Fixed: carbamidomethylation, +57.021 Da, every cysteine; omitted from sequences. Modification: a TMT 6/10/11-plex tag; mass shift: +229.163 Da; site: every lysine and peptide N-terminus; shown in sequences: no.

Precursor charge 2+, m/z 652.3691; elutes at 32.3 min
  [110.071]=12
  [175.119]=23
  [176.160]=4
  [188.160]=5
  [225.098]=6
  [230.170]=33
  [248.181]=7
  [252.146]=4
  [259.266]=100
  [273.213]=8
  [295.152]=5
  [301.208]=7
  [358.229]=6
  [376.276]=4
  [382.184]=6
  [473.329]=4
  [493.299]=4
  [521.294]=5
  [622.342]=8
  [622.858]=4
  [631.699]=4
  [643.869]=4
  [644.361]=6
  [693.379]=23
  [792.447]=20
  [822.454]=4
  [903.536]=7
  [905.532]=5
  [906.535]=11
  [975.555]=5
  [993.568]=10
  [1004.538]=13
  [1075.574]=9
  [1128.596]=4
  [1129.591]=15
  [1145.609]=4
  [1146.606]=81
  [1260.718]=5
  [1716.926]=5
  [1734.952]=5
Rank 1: AGYTAVISHR (high)
PTMs: only the fixed ones | Chemical formula: C55[13C]4H95N16[15N]O16 | Neutral mass: 1302.724 Da | Residues whose order the peaks leave open: S8-H9
Assignments:
  [110.071]=12 [imm H]
  [175.119]=23 [y1]
  [176.160]=4 [?]
  [188.160]=5 [?]
  [225.098]=6 [?]
  [230.170]=33 [intact tag]
  [248.181]=7 [?]
  [252.146]=4 [?]
  [259.266]=100 [?]
  [273.213]=8 [a1]
  [295.152]=5 [y2-NH3]
  [301.208]=7 [b1]
  [358.229]=6 [b2]
  [376.276]=4 [?]
  [382.184]=6 [y3-NH3]
  [473.329]=4 [?]
  [493.299]=4 [a3]
  [521.294]=5 [b3]
  [622.342]=8 [b4]
  [622.858]=4 [?]
  [631.699]=4 [?]
  [643.869]=4 [?]
  [644.361]=6 [?]
  [693.379]=23 [b5]
  [792.447]=20 [b6]
  [822.454]=4 [?]
  [903.536]=7 [?]
  [905.532]=5 [b7]
  [906.535]=11 [?]
  [975.555]=5 [?]
  [993.568]=10 [?]
  [1004.538]=13 [?]
  [1075.574]=9 [?]
  [1128.596]=4 [?]
  [1129.591]=15 [?]
  [1145.609]=4 [?]
  [1146.606]=81 [?]
  [1260.718]=5 [?]
  [1716.926]=5 [?]
  [1734.952]=5 [?]

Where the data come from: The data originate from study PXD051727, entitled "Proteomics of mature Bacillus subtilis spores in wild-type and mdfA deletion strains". The sample was obtained from Bacillus subtilis PY79. The sample: strain: PY79; material: mature spores; extract: high pH reversed-phase peptide fraction; fraction: 5. Proteins were digested with trypsin. MS instrument: Orbitrap Fusion.